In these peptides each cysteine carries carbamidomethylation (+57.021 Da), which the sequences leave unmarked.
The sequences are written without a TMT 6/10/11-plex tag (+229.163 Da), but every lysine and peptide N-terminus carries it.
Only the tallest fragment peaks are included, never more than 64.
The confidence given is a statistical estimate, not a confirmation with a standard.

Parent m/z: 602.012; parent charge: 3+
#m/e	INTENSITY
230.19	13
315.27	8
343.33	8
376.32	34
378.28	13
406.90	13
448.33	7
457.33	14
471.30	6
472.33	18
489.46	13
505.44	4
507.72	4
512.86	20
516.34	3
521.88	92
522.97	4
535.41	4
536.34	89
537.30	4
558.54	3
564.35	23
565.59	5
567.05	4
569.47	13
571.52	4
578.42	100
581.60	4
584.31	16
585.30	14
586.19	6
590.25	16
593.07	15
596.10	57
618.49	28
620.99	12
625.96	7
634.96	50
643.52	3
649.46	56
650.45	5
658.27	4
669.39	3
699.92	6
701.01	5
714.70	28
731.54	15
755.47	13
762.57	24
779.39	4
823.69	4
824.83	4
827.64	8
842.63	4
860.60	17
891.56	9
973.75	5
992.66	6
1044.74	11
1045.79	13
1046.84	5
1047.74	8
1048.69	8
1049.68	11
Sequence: AGLFHGTELLCK
How sure: 99%
Modified residues: only the fixed ones | Formula: C76[13C]8H136N18[15N]2O21S | Calculated monoisotopic mass: 1803.0119 Da | Explained intensity: 66% | Bonds covered: 9 of 11 | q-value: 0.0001 | Precursor neutral mass: 1803.014 Da
Explained peaks:
- 376.32: y1
- 378.28: b5^2+
- 406.90: b6^2+
- 448.33: b7-H2O^2+
- 457.33: b7^2+
- 471.30: b3
- 512.86: b8-H2O^2+
- 516.34: y7-H2O^2+
- 521.88: b8^2+
- 536.34: y2
- 537.30: y2 13C
- 569.47: b9-H2O^2+
- 578.42: b9^2+
- 596.10: parent-H2O^3+
- 618.49: b4
- 625.96: b10-H2O^2+
- 634.96: b10^2+
- 649.46: y3
- 650.45: y3 13C
- 755.47: b5
- 762.57: y4
- 891.56: y5
- 992.66: y6
- 1049.68: y7

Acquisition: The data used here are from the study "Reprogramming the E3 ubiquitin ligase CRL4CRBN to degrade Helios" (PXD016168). The biological material was derived from Homo sapiens. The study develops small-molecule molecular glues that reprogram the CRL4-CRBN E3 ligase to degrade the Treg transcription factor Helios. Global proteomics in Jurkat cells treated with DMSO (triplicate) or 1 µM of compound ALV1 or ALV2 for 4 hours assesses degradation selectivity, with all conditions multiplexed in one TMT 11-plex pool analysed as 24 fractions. Conditions of this sample: run type: fraction series; strain: Jurkat; material: cells; health: T-cell acute lymphoblastic leukemia cell line; time: 4 hours; tmt channels: vehicle (DMSO) x3, ALV1 1 µM, ALV2 1 µM; fraction: 12. Cleavage enzyme: trypsin. Mass spectrometer Orbitrap Fusion Lumos, fragmentation CID. The fragment scans are low resolution (about ±0.5 m/z).